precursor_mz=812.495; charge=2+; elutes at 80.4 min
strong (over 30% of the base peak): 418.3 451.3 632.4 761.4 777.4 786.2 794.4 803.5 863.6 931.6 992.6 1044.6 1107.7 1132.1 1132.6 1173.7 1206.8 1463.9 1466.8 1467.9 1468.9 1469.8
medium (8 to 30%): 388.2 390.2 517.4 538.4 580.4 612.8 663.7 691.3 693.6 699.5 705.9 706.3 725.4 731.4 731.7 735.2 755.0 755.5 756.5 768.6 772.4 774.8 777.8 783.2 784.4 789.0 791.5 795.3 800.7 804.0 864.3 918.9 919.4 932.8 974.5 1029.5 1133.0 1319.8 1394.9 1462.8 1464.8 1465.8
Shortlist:
  [TMTpro]-LVDEGLLEK[TMTpro], confident, 99%
Chemical formula: C61[13C]14H128N12[15N]4O22; Monoisotopic mass: 1622.9740 Da; Explained intensity: 39%; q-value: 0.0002; Species: Streptomyces formicae
Marked peaks:
451.3 y1
580.4 y2
693.6 y3
863.6 y5
992.6 y6
1107.7 y7
1206.8 y8
418.3 b1
517.4 b2
632.4 b3
761.4 b4
931.6 b6
1044.6 b7
1173.7 b8
974.5 y6-H2O
390.2 a1
803.5 parent-H2O^2+
932.8 b6 13C

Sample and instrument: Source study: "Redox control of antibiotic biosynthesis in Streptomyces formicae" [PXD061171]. Sample species: Streptomyces formicae. Proteolytic enzyme: trypsin. MS/MS on Orbitrap Eclipse, fragmentation by CID. The fragment scans are low resolution (about ±0.5 m/z).